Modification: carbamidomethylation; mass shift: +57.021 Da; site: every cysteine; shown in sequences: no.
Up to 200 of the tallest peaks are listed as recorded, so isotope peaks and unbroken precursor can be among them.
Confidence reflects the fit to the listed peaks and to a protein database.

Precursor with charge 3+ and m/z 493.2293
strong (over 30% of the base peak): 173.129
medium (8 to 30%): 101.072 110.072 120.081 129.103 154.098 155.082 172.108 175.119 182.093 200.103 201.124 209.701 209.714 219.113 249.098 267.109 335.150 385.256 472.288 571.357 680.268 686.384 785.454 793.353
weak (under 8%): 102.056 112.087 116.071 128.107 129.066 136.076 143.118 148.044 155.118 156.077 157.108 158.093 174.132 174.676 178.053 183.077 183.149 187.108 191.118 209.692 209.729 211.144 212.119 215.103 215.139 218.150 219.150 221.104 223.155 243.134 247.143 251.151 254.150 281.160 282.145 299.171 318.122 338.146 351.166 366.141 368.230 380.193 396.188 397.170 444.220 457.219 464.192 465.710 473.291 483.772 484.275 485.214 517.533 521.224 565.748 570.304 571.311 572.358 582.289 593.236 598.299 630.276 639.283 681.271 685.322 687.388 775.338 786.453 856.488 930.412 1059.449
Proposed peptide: TVFAEHLSEECR
Estimated probability: 0.99
Runners-up: none
Mods: only the fixed ones
Chemical formula: C62H96N18O22S
Calculated mass: 1476.6667 Da
Precursor error: -0.4 ppm
Bond coverage: 10 of 11
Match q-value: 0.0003
Residues the ladder does not order: T1-V2
Annotation: 173.129 [a2], 680.268 [y5], 793.353 [y6], 120.081 [F immonium], 110.072 [H immonium], 175.119 [y1], 335.150 [y2], 201.124 [b2], 249.098 [internal EH-H2O], 267.109 [internal EH], 219.113 [internal FA], 191.118 [internal FA-CO], 251.151 [internal HL], 930.412 [y7], 465.710 [y7++], 485.214 [internal FAEH], 1059.449 [y8], 223.155 [internal HL-CO], 338.146 [internal AEH], 639.283 [y10++], 593.236 [y4], 464.192 [y3], 565.748 [y9++], 318.122 [y2-NH3], 158.093 [y1-NH3], 219.150 [internal VF-CO], 521.224 [y8-H2O++], 102.056 [E immonium], 112.087 [R-NH3 immonium], 380.193 [internal EHL], 174.132 [a2 isotope], 247.143 [internal VF], 775.338 [y6-H2O], 630.276 [y10-H2O++], 681.271 [y5 isotope], 157.108 [y1-H2O]

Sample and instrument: The sample originates from Macrostomum lignano. Conditions of this sample: strain: DV1; material: tail tissue; extract: deglycosylated. Digestion of the proteins employed trypsin. Instrument = Q Exactive; fragmentation = HCD.